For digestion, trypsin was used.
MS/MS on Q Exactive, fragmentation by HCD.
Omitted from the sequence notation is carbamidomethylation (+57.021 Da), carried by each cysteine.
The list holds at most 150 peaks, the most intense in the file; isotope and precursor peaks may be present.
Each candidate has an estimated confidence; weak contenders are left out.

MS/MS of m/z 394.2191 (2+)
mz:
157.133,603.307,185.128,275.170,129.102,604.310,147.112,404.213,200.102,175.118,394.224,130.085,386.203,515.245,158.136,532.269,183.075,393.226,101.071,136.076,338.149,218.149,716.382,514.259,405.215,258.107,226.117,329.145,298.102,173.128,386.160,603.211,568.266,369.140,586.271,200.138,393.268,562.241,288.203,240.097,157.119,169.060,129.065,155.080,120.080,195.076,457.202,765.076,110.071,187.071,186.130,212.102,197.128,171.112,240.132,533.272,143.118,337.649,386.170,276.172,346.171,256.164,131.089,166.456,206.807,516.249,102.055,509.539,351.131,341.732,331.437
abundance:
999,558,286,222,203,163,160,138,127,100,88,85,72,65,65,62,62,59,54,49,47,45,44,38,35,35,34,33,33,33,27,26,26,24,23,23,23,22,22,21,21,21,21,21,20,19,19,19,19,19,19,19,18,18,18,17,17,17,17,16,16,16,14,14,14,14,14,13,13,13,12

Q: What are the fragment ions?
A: immonium Q 101.07, immonium E 102.06, internal-GA 129.07, y(1)-H2O+ 129.10, y(1)-NH3+ 130.09, y(1)-NH3+ iso1 131.09, y(1)+ 147.11, a(2)+ 157.13, a(2)+ iso1 158.14, internal-EG-H2O 169.06, b(2)+ 185.13, b(2)+ iso1 186.13, internal-EG 187.07, internal-AQ 200.10, y(2)-H2O+ 200.14, y(2)+ 218.15, internal-QE-H2O 240.10, b(3)+ 256.16, internal-QE 258.11, y(3)+ 275.17, y(3)+ iso1 276.17, internal-AQE 329.15, y(4)-H2O+ 386.20, y(4)+ 404.21, y(4)+ iso1 405.22, y(5)-H2O+ 514.26, y(5)-NH3+ 515.25, y(5)-NH3+ iso1 516.25, y(5)+ 532.27, y(5)+ iso1 533.27, y(6)+ 603.31, y(6)+ iso1 604.31

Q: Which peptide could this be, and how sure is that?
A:
1) ALAQEGAK 99%

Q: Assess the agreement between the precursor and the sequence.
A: That is an error of +0.1 ppm, since the calculated m/z is 394.2191.

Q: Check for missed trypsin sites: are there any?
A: No site was missed.

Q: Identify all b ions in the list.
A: b2 and b3.

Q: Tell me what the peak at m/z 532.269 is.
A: The peak at m/z 532.269 is the ion y(5)+, which here means the last 5 residues (QEGAK), charge 1+.